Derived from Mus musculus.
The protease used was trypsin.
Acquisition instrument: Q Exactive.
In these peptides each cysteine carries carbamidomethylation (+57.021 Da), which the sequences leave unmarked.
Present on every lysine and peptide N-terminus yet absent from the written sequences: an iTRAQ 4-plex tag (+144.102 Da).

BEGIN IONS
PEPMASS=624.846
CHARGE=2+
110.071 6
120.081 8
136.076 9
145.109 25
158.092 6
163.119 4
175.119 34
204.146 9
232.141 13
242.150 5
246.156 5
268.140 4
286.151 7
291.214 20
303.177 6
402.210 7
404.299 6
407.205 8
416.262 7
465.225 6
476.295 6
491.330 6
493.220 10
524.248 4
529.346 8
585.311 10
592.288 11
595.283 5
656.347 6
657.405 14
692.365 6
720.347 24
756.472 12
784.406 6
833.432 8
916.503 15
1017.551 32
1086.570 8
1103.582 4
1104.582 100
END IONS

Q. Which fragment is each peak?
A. [(175.119, "y(1)"), (303.177, "y(2)"), (416.262, "y(3)"), (529.346, "y(4)"), (657.405, "y(5)"), (756.472, "y(6)"), (916.503, "y(7)"), (1017.551, "y(8)"), (232.141, "b(1)"), (493.220, "b(3)"), (592.288, "b(4)"), (720.347, "b(5)"), (833.432, "b(6)"), (158.092, "y(1)-NH3"), (286.151, "y(2)-NH3"), (204.146, "a(1)"), (465.225, "a(3)"), (242.150, "int(QL)"), (145.109, "tag ion")]

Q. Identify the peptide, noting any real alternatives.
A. STCVQLLQR
Confidence in the match: near certain